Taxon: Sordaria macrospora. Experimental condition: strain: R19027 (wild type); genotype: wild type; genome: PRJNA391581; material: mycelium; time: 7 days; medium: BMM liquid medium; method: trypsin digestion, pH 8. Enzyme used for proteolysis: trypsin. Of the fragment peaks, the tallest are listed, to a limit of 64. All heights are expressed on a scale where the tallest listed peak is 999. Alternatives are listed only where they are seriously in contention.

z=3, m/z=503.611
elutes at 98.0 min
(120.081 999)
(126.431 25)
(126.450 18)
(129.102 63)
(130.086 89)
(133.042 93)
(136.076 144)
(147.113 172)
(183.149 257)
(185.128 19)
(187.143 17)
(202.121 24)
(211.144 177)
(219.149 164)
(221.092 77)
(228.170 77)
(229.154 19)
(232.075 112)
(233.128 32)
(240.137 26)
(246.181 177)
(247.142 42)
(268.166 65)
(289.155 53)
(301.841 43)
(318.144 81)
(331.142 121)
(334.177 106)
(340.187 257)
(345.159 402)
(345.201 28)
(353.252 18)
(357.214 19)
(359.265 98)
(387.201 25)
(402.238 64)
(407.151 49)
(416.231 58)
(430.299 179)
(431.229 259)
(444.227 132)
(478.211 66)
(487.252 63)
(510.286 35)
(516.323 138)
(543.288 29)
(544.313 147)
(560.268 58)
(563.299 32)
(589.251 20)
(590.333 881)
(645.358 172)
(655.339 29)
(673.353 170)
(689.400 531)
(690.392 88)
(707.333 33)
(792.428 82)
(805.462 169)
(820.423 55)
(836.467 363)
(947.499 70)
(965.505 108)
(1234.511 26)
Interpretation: YGLPLEFVC[+57.0215]ALVK (firm)
PTMs: carbamidomethylation on C9
Molecular formula: C72H113N15O18S
Share of listed intensity explained: 86%
Bonds covered: 11 of 12
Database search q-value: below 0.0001
Protein's organism: Sordaria macrospora
Order not shown by the fragments: Y1-G2
Peak identities: 147.113 [y1 +K], 246.181 [y2 +V], 359.265 [y3 +L], 430.299 [y4 +A], 590.333 [y5 +C[+57.0215]], 689.400 [y6 +V], 345.201 [y6 2+], 836.467 [y7 +F], 965.505 [y8 +E], 221.092 [b2 +YG], 334.177 [b3 +L], 431.229 [b4 +P], 544.313 [b5 +L], 673.353 [b6 +E], 820.423 [b7 +F], 129.102 [y1-H2O], 130.086 [y1-NH3], 228.170 [y2-H2O], 229.154 [y2-NH3], 947.499 [y8-H2O], 655.339 [b6-H2O], 645.358 [a6], 792.428 [a7], 183.149 [internal LP-CO], 185.128 [internal AL], 211.144 [internal LP], 219.149 [internal FV-CO], 232.075 [internal C[+57.0215]A], 247.142 [internal FV], 268.166 [internal GLP], 331.142 [internal VC[+57.0215]A], 340.187 [internal PLE], 345.159 [internal C[+57.0215]AL], 444.227 [internal VC[+57.0215]AL], 478.211 [internal FVC[+57.0215]A], 487.252 [internal PLEF], 120.081 [imm. F], 133.042 [imm. C(cam)], 136.076 [imm. Y]